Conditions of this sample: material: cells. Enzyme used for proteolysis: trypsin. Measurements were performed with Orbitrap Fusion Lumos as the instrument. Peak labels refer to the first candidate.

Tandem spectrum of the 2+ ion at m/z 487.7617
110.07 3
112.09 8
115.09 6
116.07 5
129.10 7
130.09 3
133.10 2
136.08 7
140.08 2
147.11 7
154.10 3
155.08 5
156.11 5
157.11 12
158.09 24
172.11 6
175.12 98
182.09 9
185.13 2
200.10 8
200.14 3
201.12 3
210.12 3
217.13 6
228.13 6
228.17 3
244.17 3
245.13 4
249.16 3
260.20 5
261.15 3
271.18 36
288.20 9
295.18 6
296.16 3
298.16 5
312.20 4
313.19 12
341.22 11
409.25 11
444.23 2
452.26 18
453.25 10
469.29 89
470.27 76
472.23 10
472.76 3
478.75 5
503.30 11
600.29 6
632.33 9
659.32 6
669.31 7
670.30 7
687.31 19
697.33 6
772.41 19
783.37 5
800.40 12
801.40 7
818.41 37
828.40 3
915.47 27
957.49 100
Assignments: y1 +R (175.12), y2 +L (288.20), y4 +QS (503.30), y5 +E (632.33), y6 +W (818.41), b3 +RWE (472.23), b4 +Q (600.29), b5 +S (687.31), b6 +L (800.40), y1-18 (157.11), y1-17 (158.09), y2-17 (271.18), y6-17 (801.40), b5-18 (669.31), b5-17 (670.30), b6-17 (783.37), a3 (444.23), a5 (659.32), a6 (772.41), parent-18^2 (478.75), imm R-17 (112.09)
Top candidate: RWEQSLR
Conf.: 99%
Other possibilities: none found
PTMs: none
Molecular formula: C42H67N15O12
Monoisotopic mass: 973.5094 Da
Error: -0.5 ppm
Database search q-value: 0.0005
Measured neutral mass: 973.509 Da
Residues whose order the peaks leave open: none